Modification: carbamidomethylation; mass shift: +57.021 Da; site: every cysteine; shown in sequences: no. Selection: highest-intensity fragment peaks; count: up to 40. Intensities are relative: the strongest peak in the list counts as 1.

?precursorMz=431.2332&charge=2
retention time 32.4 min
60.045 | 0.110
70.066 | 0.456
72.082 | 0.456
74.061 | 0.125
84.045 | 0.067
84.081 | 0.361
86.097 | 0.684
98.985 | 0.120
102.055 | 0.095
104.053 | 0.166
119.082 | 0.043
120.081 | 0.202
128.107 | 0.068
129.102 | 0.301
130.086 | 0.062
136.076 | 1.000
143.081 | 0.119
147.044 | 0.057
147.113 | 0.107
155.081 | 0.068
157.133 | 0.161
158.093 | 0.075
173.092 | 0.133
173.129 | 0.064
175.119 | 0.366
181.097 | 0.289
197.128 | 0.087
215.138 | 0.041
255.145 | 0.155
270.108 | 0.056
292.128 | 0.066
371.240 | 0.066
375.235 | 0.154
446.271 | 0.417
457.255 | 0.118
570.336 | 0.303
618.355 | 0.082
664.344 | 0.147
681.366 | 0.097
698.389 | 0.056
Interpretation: YQLANPR
Est. probability: 98%
Share of listed intensity explained: 45%
Bond coverage: 4 of 6
From protein: Vacuolar protein sorting-associated protein 45 homolog (VPS45, O49048)
Protein positions: 85-91
Residues the ladder does not order: A4-P6
Peaks accounted for: imm P at 70.066, imm Q-NH3 at 84.045, imm L/I at 86.097, imm Y at 136.076, y1-NH3 at 158.093, y1 at 175.119, y2-NH3 at 255.145, b2 at 292.128, y4 at 457.255, y5 at 570.336, y6-NH3 at 681.366, y6 at 698.389

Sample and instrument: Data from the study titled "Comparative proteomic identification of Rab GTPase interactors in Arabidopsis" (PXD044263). Source organism: Arabidopsis thaliana. Experimental condition: strain: Col-0; material: roots; treatment: naphthyl acetic acid; dose: 5 µM; time: 3 days after treatment (17 days growth); medium: 0.3x Murashige and Skoog, 1% sucrose, liquid; extract: anti-GFP co-immunoprecipitation of crosslinked microsomes. enzyme=trypsin. The instrument was Q Exactive.